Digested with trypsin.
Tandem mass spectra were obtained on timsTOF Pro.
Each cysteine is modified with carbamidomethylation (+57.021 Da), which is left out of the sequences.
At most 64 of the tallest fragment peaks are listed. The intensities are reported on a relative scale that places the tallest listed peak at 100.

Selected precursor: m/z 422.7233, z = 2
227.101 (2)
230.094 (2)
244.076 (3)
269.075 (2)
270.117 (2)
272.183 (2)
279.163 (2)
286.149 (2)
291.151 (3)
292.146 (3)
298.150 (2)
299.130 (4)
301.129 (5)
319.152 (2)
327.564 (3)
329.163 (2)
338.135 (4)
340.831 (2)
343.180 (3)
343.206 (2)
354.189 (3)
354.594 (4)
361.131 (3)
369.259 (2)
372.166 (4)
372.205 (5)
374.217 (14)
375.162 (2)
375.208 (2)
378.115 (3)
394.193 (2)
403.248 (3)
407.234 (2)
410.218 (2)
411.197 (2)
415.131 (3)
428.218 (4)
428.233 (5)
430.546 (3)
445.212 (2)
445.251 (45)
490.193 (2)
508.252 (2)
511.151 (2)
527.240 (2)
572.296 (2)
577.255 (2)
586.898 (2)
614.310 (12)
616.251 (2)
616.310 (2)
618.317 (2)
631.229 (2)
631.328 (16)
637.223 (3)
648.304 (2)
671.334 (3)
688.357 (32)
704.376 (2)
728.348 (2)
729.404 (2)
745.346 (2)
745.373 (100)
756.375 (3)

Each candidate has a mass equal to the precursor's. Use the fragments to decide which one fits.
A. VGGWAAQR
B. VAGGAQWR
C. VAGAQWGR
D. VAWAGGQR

VGGWAAQR, choice A. Looking at matched b and y ions, we get 5 for A, 1 for B, 1 for C and 2 for D.

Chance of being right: 99%
Assigned peaks:
745.373: y7
445.251: y4
688.357: y6
631.328: y5
374.217: y3
614.310: y5-17
301.129: internal-GGW
372.166: internal-GGWA
428.218: y4-17
671.334: y6-17
286.149: y2-17
728.348: y7-17
329.163: internal-WAA